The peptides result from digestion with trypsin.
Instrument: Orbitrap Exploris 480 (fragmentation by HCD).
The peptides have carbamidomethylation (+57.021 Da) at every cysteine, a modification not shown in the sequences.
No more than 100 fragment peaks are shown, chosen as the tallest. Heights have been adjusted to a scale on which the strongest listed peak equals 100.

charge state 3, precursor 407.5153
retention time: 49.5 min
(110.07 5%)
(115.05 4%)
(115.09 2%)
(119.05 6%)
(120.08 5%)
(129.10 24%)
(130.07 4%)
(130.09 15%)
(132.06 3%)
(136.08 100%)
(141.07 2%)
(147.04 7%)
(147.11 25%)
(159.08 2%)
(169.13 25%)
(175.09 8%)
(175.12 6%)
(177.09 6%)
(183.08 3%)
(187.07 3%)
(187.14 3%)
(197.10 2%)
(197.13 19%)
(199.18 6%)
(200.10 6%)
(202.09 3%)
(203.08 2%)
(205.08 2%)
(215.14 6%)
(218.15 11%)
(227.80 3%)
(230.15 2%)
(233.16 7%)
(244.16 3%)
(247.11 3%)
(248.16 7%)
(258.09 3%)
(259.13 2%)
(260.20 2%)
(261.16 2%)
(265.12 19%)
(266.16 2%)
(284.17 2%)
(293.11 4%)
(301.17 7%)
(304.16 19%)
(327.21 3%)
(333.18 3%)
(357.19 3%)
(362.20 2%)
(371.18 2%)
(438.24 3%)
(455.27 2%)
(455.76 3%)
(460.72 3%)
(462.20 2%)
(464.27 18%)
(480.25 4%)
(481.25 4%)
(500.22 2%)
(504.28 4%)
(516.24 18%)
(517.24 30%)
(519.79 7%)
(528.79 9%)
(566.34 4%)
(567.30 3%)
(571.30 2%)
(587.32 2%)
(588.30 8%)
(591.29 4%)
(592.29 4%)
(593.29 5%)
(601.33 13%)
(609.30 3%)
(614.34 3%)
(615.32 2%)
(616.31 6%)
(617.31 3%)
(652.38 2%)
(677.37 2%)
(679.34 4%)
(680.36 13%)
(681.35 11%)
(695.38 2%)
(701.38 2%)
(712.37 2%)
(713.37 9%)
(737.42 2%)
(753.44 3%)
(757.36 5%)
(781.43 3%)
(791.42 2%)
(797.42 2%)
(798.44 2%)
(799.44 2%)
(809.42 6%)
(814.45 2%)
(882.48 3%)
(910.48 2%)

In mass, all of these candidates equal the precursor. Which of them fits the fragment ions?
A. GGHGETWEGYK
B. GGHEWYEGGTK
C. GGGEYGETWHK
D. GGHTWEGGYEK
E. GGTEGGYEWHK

Answer: C
The number of matched b and y ions is 2 for A, 4 for B, 6 for C, 3 for D and 3 for E.

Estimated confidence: 99%
What each peak is:
147.11: y1
284.17: y2
571.30: y4
757.36: y6
460.72: y7++
115.05: b2
129.10: y1-H2O
130.09: y1-NH3
266.16: y2-H2O
110.07: immonium H
136.08: immonium Y